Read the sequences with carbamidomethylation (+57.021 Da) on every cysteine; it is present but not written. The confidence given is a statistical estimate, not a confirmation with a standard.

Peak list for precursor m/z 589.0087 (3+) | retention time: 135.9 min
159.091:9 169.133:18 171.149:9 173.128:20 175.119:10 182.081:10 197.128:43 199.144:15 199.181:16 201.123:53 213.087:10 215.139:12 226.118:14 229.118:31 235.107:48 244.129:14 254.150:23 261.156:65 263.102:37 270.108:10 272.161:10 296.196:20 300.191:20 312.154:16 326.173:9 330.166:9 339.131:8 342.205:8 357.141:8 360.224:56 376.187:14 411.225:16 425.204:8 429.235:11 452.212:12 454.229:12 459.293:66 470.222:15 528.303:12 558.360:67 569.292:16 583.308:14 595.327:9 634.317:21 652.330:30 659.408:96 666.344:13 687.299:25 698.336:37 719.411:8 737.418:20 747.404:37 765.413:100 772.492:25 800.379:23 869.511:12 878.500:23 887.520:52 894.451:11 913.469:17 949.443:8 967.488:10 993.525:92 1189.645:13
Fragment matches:
261.16  y2
360.22  y3
459.29  y4
558.36  y5
659.41  y6
772.49  y7
887.52  y8
197.13  b2
296.20  b3
652.33  b7
765.41  b8
878.50  b9
993.53  b10
244.13  y2-NH3
869.51  y8-H2O
634.32  b7-H2O
747.40  b8-H2O
1189.65  b12-H2O
169.13  a2
737.42  a8
171.15  int(VV-CO)
173.13  int(SL-CO)
199.14  int(VV)
201.12  int(SL)
213.09  int(PD)
215.14  int(LT)
229.12  int(ID)
270.11  int(PDG)
300.19  int(TVV)
312.15  int(VPD)
330.17  int(DLT)
342.21  int(LID)
357.14  int(PDGS)
429.24  int(SLID)
470.22  int(PDGSL)
583.31  int(PDGSLI)
Peptide call: VPVPDGSLIDLTVVVNK
Assignment confidence: very high, 98%
Bond coverage: 11 of 16
Protein's organism: Aquifex aeolicus
Precursor neutral mass: 1764.004 Da
Residues the ladder does not order: V1-P2, P4-S7, N16-K17

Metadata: The sample was prepared from Aquifex aeolicus. The sample: strain: VF5; material: cells; medium: SME mineral medium with thiosulfate under H2/CO2; time: late exponential phase; extract: total protein extract (5% SDS), S-Trap digestion. Proteolysis was carried out with trypsin. Mass spectrometer Q Exactive, fragmentation HCD.